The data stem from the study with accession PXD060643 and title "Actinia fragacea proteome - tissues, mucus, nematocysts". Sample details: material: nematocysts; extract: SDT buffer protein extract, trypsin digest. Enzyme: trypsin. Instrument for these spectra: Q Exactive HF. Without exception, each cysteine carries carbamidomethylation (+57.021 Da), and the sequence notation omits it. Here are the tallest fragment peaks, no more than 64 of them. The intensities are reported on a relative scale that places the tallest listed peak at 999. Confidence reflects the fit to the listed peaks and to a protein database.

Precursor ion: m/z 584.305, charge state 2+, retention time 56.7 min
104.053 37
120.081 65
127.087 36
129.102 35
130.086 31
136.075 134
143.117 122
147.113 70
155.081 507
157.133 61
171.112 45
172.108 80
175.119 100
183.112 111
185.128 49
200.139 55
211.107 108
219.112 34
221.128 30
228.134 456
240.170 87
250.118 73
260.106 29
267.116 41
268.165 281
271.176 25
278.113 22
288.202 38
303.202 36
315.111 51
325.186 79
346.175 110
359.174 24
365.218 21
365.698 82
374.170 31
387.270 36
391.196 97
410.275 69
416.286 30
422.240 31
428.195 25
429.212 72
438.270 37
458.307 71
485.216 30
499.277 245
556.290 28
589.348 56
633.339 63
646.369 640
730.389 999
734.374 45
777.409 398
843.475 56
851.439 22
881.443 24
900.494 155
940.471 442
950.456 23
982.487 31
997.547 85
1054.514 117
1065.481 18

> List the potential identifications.
LNYMGMAVIR
Confidence: 0.99

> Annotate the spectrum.
104.053 = Imm-M, 136.075 = Imm-Y, 175.119 = y1, 200.139 = a2, 211.107 = b2-NH3, 228.134 = b2, 260.106 = int. GMA, 271.176 = y2-NH3, 288.202 = y2, 359.174 = int. GMAV, 374.170 = b3-NH3, 387.270 = y3, 391.196 = b3, 458.307 = y4, 589.348 = y5, 646.369 = y6, 777.409 = y7, 940.471 = y8, 1054.514 = y9

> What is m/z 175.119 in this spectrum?
At m/z 175.119 the ion is y1, which denotes the last residue (R), charge 1+.

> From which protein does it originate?
Uncharacterized protein LOC116304369 (LOC116304369, A0A6P8IUY0, Actinia tenebrosa), residues 50 to 59.